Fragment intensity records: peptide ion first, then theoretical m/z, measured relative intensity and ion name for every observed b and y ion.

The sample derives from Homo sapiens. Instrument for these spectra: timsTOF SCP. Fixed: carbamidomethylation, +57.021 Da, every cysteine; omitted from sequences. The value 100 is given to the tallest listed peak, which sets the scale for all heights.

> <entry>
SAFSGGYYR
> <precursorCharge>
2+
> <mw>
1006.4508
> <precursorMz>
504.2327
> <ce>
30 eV
306.1448 : 66 [b3]
501.2456 : 72 [y3]
558.2671 : 40 [y4]
615.2885 : 100 [y5]
702.3206 : 55 [y6]
849.3890 : 43 [y7]
END

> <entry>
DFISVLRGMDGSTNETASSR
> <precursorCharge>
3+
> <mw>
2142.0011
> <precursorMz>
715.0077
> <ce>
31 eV
262.1510 : 80 [y2]
263.1026 : 53 [b2]
349.1830 : 56 [y3]
376.1867 : 76 [b3]
420.2201 : 41 [y4]
433.2041 : 100 [y8++]
463.2187 : 39 [b4]
505.2309 : 73 [y10++]
521.2678 : 42 [y5]
562.2871 : 37 [b5]
562.7444 : 97 [y11++]
650.3104 : 40 [y6]
734.8259 : 65 [y14++]
764.3533 : 38 [y7]
791.3679 : 66 [y15++]
831.4723 : 39 [b7]
840.9021 : 67 [y16++]
862.4014 : 76 [b16++]
865.4010 : 25 [y8]
884.4182 : 61 [y17++]
888.4938 : 28 [b8]
940.9601 : 61 [y18++]
941.4360 : 83 [b18++]
952.4330 : 19 [y9]
1009.4545 : 43 [y10]
END

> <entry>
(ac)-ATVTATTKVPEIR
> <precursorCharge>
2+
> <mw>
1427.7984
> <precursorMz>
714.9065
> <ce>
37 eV
215.1026 : 39 [b2]
288.2030 : 49 [y2]
314.1711 : 51 [b3]
415.2187 : 79 [b4]
486.2558 : 78 [b5]
514.2984 : 100 [y4]
587.3035 : 26 [b6]
613.3668 : 10 [y5]
741.4617 : 35 [y6]
816.4462 : 73 [b8]
842.5094 : 56 [y7]
915.5146 : 34 [b9]
943.5571 : 28 [y8]
1014.5942 : 37 [y9]
1115.6418 : 12 [y10]
1141.6100 : 43 [b11]
END

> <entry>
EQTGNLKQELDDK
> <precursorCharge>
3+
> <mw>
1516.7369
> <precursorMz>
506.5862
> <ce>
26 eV
262.1397 : 17 [y2]
377.1667 : 13 [y3]
386.2034 : 21 [b7++]
438.2271 : 44 [y7++]
490.2508 : 51 [y4]
494.7691 : 27 [y8++]
551.7906 : 28 [y9++]
580.3013 : 92 [y10++]
619.2933 : 23 [y5]
630.8251 : 100 [y11++]
643.3046 : 15 [b6]
686.3230 : 19 [b12++]
694.8544 : 21 [y12++]
747.3519 : 18 [y6]
771.3995 : 17 [b7]
875.4469 : 17 [y7]
988.5309 : 27 [y8]
END

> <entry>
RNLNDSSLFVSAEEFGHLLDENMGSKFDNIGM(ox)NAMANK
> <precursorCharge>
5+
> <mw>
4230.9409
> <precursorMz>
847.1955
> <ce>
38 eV
332.1928 : 50 [y3]
524.2645 : 58 [b9++]
534.2704 : 65 [y5]
573.7987 : 60 [b10++]
613.3052 : 52 [b5]
617.3148 : 42 [b11++]
648.3134 : 30 [y6]
700.3373 : 33 [b6]
735.3474 : 31 [y13++]
787.3693 : 55 [b7]
795.3488 : 37 [y7]
852.3702 : 58 [y8]
900.4534 : 58 [b8]
1047.5217 : 31 [b9]
1051.9507 : 100 [y19++]
1108.4927 : 24 [y20++]
1146.5902 : 35 [b10]
1244.5906 : 52 [b22++]
1304.6593 : 25 [b12]
END

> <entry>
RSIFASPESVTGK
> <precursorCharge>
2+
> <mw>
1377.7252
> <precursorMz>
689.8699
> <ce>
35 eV
305.1819 : 71 [y3]
491.2824 : 100 [y5]
575.3300 : 96 [b5]
662.3621 : 75 [b6]
717.3777 : 83 [y7]
888.4574 : 83 [b8]
975.4894 : 97 [b9]
1074.5579 : 67 [b10]
1222.6313 : 34 [y12]
END

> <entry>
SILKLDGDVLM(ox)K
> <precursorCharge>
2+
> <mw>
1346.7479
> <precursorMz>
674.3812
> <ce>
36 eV
314.2074 : 38 [b3]
407.2323 : 58 [y3]
442.3024 : 35 [b4]
506.3007 : 67 [y4]
670.4134 : 15 [b6]
678.3491 : 48 [y6]
793.3760 : 100 [y7]
842.4618 : 46 [b8]
906.4601 : 60 [y8]
941.5302 : 31 [b9]
1034.5551 : 59 [y9]
1054.6143 : 50 [b10]
1147.6392 : 62 [y10]
END